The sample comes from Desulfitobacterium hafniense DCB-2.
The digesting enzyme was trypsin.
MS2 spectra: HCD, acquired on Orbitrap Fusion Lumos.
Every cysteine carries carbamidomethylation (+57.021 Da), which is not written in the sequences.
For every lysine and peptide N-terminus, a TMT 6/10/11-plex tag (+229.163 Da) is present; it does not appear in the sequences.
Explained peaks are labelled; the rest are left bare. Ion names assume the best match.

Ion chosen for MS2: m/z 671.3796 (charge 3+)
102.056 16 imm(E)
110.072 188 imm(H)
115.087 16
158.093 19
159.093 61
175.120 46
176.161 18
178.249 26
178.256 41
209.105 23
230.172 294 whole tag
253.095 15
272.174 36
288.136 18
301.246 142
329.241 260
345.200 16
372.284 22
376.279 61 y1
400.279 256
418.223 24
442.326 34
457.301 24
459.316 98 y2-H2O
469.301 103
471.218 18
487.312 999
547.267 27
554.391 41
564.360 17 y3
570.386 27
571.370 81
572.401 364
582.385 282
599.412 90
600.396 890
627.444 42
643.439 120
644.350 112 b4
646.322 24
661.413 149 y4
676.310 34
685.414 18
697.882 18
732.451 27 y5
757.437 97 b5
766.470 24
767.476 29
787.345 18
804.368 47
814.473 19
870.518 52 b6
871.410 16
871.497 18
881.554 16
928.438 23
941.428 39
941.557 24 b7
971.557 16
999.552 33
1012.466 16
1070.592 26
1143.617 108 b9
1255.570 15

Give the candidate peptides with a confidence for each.
GELDILASDHAPSTK
Assignment confidence: firm
Alternatives: nothing close

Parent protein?
Dihydroorotase, multifunctional complex type (Dhaf_1798, B8FQF4), residues 299 to 313.

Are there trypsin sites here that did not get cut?
No, none.

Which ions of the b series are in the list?
b4, b5, b6, b7 and b9.

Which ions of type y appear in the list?
y1, y3, y4 and y5.